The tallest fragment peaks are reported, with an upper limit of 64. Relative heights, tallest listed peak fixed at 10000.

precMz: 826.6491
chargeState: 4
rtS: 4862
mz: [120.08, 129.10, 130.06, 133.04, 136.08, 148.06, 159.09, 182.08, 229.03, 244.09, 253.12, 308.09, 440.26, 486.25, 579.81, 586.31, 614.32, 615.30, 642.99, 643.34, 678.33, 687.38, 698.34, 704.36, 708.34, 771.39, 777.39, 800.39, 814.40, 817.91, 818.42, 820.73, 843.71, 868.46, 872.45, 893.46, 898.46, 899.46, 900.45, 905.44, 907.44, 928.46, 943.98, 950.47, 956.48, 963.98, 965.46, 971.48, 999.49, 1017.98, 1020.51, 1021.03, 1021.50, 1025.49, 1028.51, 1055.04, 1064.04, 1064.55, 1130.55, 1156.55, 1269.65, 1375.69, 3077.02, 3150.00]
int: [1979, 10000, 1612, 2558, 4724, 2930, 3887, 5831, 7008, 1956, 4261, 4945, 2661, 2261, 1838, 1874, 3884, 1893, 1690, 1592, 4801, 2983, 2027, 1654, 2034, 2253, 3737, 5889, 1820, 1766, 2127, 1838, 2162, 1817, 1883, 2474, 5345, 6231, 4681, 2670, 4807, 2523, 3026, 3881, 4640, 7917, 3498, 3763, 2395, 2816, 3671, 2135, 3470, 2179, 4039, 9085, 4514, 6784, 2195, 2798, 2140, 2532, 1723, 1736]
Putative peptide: KELDQWVEQLNEC[Carbamidomethyl]KQLNENQVRTLC[Carbamidomethyl]E, probability 0.99
Modified residues: carbamidomethylation on C13 and carbamidomethylation on C25 | Theoretical neutral mass: 3302.5660 Da | Bond coverage: 14 of 25 | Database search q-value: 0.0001 | Protein match: Serine/threonine-protein phosphatase 2A catalytic subunit beta isoform (PPP2CB, P62714) | Location: 8-33 | Taxon: Homo sapiens
Marked peaks:
133.04	imm C(cam)
148.06	y1
159.09	imm W
308.09	y2
486.25	b4
614.32	b5
678.33	y5
777.39	y6
800.39	b6
899.46	b7
905.44	y7
999.49	b24³⁺
1017.98	y16²⁺
1021.50	b16²⁺
1028.51	b8
1156.55	b9
1269.65	b10
1375.69	y11

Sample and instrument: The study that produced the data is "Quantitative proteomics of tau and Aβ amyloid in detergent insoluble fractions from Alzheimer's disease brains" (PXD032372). Species sampled: Homo sapiens. Proteolysis was carried out with Lys-N. Spectra were recorded on Orbitrap Eclipse using HCD fragmentation.